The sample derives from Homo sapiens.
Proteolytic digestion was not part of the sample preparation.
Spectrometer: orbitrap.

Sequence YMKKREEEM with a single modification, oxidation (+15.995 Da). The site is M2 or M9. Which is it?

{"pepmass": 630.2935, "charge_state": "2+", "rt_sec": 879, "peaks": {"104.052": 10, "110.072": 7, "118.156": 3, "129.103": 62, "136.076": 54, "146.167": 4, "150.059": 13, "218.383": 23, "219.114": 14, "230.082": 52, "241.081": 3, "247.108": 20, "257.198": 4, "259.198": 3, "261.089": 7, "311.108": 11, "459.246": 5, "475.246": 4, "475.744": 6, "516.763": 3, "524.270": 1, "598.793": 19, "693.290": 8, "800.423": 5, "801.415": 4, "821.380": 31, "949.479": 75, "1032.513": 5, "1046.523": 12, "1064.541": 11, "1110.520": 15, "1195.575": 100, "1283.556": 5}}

M2 bears the modification, and the peptide is YM(+15.99)KKREEEM. Checked against y6+ at 821.380, y7+ at 949.479 and b8+ at 1110.520: M2 fits, no fit for M9.

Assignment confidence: firm, 99%
Peak annotations:
y7+	949.479
Y immonium	136.076
y6+	821.380
b2-CH4SO+	247.108
b8+	1110.520
y1+	150.059
b8-CH4SO+	1046.523
b2+	311.108
M immonium	104.052
y5+	693.290
y2-H2O+	261.089
y8-CH4SO+	1032.513
y7++	475.246